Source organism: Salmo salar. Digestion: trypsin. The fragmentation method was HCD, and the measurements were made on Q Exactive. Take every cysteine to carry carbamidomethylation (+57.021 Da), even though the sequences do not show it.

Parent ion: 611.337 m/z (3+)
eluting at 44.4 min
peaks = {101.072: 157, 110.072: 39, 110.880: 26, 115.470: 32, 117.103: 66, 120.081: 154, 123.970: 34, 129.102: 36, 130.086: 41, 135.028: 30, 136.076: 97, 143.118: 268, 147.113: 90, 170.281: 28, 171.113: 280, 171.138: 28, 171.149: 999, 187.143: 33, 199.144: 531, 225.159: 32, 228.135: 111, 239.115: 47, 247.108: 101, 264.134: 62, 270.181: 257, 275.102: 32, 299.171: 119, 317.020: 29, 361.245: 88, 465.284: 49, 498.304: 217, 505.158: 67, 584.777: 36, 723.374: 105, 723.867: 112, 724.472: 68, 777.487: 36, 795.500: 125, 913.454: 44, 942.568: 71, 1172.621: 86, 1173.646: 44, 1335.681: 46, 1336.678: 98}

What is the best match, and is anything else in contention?
VVAVQYDDFALIHTIK
Confidence: 99%
Could also be: -

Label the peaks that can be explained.
- 171.15: a2
- 199.14: b2
- 171.11: internal-VA
- 143.12: internal-VA-CO
- 270.18: b3
- 498.30: y4
- 101.07: immonium Q
- 120.08: immonium F
- 795.50: y7
- 299.17: internal-AVQ
- 723.87: y12-NH3^2
- 228.14: internal-VQ
- 723.37: y12-H2O^2
- 136.08: immonium Y
- 147.11: y1
- 361.25: y3
- 1172.62: y10
- 942.57: y8
- 724.47: y6
- 465.28: internal-LIHT
- 239.12: internal-HT
- 1335.68: y11
- 130.09: y1-NH3
- 110.07: immonium H
- 129.10: y1-H2O
- 777.49: y7-H2O

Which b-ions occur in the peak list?
b2 and b3.

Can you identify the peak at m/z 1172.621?
The peak at m/z 1172.621 belongs to y10, i.e. the last 10 residues (DDFALIHTIK), charge 1+.

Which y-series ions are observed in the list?
y1, y3, y4, y6, y7, y8, y10 and y11.

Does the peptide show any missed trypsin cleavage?
No.